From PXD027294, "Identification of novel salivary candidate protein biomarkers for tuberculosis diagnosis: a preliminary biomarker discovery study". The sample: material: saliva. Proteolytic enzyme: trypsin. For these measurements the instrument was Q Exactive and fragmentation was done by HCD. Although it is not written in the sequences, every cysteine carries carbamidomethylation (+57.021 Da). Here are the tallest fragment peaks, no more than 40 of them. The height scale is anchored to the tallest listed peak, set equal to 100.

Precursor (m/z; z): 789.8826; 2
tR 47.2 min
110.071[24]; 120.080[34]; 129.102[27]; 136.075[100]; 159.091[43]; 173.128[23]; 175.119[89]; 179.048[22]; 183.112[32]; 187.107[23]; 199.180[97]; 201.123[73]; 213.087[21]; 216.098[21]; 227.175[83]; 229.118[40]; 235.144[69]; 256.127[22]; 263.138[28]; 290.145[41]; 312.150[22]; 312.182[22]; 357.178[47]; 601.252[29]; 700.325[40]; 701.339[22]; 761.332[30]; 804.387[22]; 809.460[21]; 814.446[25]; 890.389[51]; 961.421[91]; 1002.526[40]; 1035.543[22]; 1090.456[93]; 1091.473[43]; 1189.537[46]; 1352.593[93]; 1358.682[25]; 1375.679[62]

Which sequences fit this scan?
LIYVEAEQVEDDR (prob. 99%)

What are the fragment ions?
175.119,y1
290.145,y2
890.389,y7
961.421,y8
1090.456,y9
1189.537,y10
1352.593,y11
227.175,b2
199.180,a2
201.123,internal VE-CO
229.118,internal VE
235.144,internal YV-CO
263.138,internal YV
357.178,internal EQV
136.075,imm Y

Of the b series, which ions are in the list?
b2.

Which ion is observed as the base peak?
The peak at m/z 136.075 is assigned to imm Y, which represents the immonium ion of tyrosine.